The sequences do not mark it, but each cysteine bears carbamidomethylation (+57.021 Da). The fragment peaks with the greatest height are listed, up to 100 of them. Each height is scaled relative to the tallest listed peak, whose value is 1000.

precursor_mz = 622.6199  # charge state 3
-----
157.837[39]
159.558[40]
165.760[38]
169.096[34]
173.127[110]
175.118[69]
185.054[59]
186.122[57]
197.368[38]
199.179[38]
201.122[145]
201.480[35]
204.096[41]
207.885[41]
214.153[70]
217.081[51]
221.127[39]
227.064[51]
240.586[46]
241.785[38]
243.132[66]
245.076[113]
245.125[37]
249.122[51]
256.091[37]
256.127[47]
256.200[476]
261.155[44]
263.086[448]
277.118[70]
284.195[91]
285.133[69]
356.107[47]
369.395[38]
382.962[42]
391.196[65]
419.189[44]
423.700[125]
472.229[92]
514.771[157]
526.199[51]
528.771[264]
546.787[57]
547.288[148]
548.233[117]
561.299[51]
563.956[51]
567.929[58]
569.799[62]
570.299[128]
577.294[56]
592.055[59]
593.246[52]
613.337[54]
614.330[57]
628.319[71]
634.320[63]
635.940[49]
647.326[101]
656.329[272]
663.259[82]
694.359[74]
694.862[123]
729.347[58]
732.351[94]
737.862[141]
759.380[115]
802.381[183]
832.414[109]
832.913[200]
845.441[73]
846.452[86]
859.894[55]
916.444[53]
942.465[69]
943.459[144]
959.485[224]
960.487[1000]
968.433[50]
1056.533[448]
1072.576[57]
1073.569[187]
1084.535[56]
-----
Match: FHNPHVNPLPTGYEDE, 0.99
Elemental formula: C84H116N22O27
Mass error: -0.1 ppm
Explained intensity: 34%
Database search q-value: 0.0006
Protein's organism: Homo sapiens
Measured neutral mass: 1864.838 Da
Specificity: one end was not made by the enzyme
Explained peaks: y2+ at 263.086 | b9+ at 1056.533 | b12++ at 656.329 | b9++ at 528.771 | b14++ at 802.381 | b8+ at 943.459 | b13++ at 737.862 | b7++ at 423.700 | internal PTGYE at 548.233 | y2-H2O+ at 245.076 | b12-H2O++ at 647.326 | b6+ at 732.351 | b8++ at 472.229 | internal PTGYED at 663.259 | b2+ at 285.133 | b13-NH3++ at 729.347 | b10++ at 577.294 | b15++ at 859.894 | internal PTG at 256.127 | internal PTGY at 419.189

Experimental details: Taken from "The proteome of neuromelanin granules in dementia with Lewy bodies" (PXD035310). The biological material was derived from Homo sapiens. The proteins underwent trypsin digestion. The mass spectrometer used was Orbitrap Fusion Lumos, with HCD as the fragmentation method.